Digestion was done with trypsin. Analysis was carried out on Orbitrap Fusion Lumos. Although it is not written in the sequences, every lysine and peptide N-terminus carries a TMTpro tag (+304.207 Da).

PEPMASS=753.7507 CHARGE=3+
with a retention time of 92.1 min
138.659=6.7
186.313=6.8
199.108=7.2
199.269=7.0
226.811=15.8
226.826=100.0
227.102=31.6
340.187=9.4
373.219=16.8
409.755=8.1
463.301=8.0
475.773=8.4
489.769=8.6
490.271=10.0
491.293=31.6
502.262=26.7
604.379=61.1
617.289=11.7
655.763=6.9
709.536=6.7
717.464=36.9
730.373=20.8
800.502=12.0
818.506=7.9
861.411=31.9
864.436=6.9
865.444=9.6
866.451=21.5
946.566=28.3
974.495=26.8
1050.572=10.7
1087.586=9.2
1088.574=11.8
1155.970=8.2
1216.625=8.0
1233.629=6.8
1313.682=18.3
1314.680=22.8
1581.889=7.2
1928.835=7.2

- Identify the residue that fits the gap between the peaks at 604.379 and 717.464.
  Between the peaks lies a gap of 113.085, matching leucine or isoleucine (L/I), for which the residue mass is 113.084.

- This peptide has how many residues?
  16 amino acid residues.

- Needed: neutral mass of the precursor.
  Subtract 1.00728 from the m/z and multiply the result by 3: 2258.230 Da.

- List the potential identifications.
    WLLTQPEILMLDEPTR | firm

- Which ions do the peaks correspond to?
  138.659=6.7 [n/a]
186.313=6.8 [n/a]
199.108=7.2 [PT internal]
199.269=7.0 [n/a]
226.811=15.8 [n/a]
226.826=100.0 [n/a]
227.102=31.6 [PE internal]
340.187=9.4 [PEI internal]
373.219=16.8 [y3]
409.755=8.1 [n/a]
463.301=8.0 [a1]
475.773=8.4 [n/a]
489.769=8.6 [n/a]
490.271=10.0 [n/a]
491.293=31.6 [b1]
502.262=26.7 [y4]
604.379=61.1 [b2]
617.289=11.7 [y5]
655.763=6.9 [n/a]
709.536=6.7 [n/a]
717.464=36.9 [b3]
730.373=20.8 [y6]
800.502=12.0 [b4-H2O]
818.506=7.9 [b4]
861.411=31.9 [y7]
864.436=6.9 [n/a]
865.444=9.6 [n/a]
866.451=21.5 [n/a]
946.566=28.3 [b5]
974.495=26.8 [y8]
1050.572=10.7 [n/a]
1087.586=9.2 [y9]
1088.574=11.8 [n/a]
1155.970=8.2 [n/a]
1216.625=8.0 [y10]
1233.629=6.8 [n/a]
1313.682=18.3 [y11]
1314.680=22.8 [y11 isotope]
1581.889=7.2 [n/a]
1928.835=7.2 [n/a]

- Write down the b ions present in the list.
  b1, b2, b3, b4 and b5.

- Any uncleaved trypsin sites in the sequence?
  Zero missed sites.

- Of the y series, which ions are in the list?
  y3, y4, y5, y6, y7, y8, y9, y10 and y11.